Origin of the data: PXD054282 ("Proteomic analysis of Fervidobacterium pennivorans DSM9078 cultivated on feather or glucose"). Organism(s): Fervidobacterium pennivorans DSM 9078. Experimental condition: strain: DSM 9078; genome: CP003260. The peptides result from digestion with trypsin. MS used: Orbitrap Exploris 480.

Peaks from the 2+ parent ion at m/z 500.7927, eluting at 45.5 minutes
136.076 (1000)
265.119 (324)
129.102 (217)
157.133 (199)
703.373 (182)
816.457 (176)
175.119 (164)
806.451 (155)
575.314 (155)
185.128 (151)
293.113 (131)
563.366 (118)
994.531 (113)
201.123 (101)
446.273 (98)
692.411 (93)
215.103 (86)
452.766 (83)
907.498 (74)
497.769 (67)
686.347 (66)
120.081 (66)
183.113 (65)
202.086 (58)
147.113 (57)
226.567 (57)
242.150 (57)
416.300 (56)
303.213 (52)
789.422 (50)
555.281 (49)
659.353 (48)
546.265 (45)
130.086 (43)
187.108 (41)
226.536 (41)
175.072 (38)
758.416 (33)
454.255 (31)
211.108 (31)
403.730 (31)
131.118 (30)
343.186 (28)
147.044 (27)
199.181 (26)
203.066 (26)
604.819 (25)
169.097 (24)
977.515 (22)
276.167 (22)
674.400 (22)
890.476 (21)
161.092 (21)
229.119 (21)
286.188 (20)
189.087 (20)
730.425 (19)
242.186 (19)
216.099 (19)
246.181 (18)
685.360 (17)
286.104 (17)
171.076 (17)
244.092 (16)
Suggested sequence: ALLQEGLTR (prob. 99%)
Modifications: none | Formula: C43H77N13O14 | Theoretical neutral mass: 999.5713 Da | Precursor mass error: -0.4 ppm | Explained intensity: 24% | Cleavages seen: 6 of 8 | Source protein: cysteine-S-conjugate beta-lyase (Ferpe_0257, H9UA60) | Position in protein: 370-378 | Protein's organism: Fervidobacterium pennivorans
Peaks accounted for:
a2: 157.133
y1: 175.119
b2: 185.128
y2: 276.167
y6-H2O 2+: 343.186
y4: 446.273
y5: 575.314
y6-H2O: 685.360
y6-NH3: 686.347
y6: 703.373
y7: 816.457